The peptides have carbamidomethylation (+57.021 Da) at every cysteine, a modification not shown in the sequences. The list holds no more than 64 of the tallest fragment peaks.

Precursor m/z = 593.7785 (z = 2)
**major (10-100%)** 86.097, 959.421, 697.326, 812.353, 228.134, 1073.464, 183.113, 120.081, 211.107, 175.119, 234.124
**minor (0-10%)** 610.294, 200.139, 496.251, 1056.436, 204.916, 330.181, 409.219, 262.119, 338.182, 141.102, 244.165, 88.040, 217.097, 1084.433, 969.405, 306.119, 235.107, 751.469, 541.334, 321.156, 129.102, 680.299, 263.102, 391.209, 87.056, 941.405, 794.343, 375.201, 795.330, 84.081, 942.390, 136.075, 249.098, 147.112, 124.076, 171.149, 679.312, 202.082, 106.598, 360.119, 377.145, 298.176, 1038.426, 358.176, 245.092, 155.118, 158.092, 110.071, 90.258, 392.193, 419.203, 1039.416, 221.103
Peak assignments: imm L/I (86.097), imm N (87.056), imm D (88.040), imm F (120.081), imm Y (136.075), y1-NH3 (158.092), y1 (175.119), a2 (200.139), internal SN (202.082), b2-NH3 (211.107), b2 (228.134), internal NF-CO (234.124), internal AY (235.107), internal NF (262.119), internal FD (263.102), y2-NH3 (321.156), y2 (338.182), b3-NH3 (358.176), b3 (375.201), internal NFD (377.145), y3-H2O (391.209), y3-NH3 (392.193), y3 (409.219), y4 (496.251), y5 (610.294), y6-H2O (679.312), y6-NH3 (680.299), y6 (697.326), y7-H2O (794.343), y7-NH3 (795.330), y7 (812.353), y8-H2O (941.405), y8-NH3 (942.390), y8 (959.421), y9-NH3 (1056.436), y9 (1073.464)
Match: INFDSNSAYR
Estimated probability: 99%
Other possibilities: none
Modifications: none; Calculated mass: 1185.5415 Da; Precursor error: +0.8 ppm; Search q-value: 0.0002; From protein: Succinate--CoA ligase [ADP-forming] subunit beta, mitochondrial (Sucla2, Q9Z2I9); Taxon: Mus musculus; Residues whose order the peaks leave open: none

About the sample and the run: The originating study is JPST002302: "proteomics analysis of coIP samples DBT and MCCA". The origin of the sample is Mus musculus. Experimental condition: genotype: wild type; treatment: IgG control pull-down. The proteins were cleaved with trypsin. The instrument was Q Exactive, and the fragmentation method was HCD.